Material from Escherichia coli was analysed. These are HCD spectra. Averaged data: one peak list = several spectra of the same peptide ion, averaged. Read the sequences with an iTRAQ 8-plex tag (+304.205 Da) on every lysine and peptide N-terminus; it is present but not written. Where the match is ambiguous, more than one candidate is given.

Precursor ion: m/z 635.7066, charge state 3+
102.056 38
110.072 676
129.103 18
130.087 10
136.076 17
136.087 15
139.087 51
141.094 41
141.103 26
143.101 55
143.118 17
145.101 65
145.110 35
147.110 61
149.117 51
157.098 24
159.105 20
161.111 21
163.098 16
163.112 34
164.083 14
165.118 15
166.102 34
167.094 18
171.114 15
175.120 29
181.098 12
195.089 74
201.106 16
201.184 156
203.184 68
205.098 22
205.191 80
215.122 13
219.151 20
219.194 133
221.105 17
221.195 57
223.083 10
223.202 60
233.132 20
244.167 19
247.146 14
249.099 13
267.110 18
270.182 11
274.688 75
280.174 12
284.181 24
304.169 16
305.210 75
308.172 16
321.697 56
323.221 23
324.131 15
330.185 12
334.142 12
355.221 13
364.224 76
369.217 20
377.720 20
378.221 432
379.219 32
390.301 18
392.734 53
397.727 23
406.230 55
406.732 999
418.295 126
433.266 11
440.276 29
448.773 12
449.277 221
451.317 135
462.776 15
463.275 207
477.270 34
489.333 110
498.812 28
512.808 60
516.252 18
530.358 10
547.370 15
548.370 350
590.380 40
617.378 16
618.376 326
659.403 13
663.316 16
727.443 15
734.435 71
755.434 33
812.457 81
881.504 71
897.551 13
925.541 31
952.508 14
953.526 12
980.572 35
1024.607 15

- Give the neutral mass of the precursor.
  Neutral mass: 1904.098 Da; formula: (m/z − 1.00728) × 3.

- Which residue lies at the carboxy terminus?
  K, lysine.

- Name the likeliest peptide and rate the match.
  LAEHGIVFGEPK 99%

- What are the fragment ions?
  102.056: imm E, 110.072: imm H, 143.118: int. GI-CO, 167.094: int. HG-CO, 171.114: int. GI, 195.089: int. HG, 205.098: int. FG, 219.151: int. VF-CO, 247.146: int. VF, 249.099: int. EH-H2O, 267.110: int. EH, 270.182: int. GIV, 274.688: y2²⁺, 304.169: int. VFG, 305.210: intact tag, 308.172: int. HGI, 324.131: int. EHG, 334.142: int. FGE, 369.217: b4-H2O²⁺, 378.221: b4²⁺, 390.301: a1, 397.727: b5-H2O²⁺, 406.732: b5²⁺, 418.295: b1, 451.317: y1, 463.275: b6²⁺, 489.333: b2, 512.808: b7²⁺, 530.358: y2-H2O, 548.370: y2, 590.380: a3, 618.376: b3, 659.403: y3-H2O, 727.443: a4, 734.435: y4, 755.434: b4, 812.457: b5, 881.504: y5, 897.551: a6, 925.541: b6, 980.572: y6, 1024.607: b7

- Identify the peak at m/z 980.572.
  The annotation at m/z 980.572 is y6, which stands for the last 6 residues (VFGEPK), charge 1+.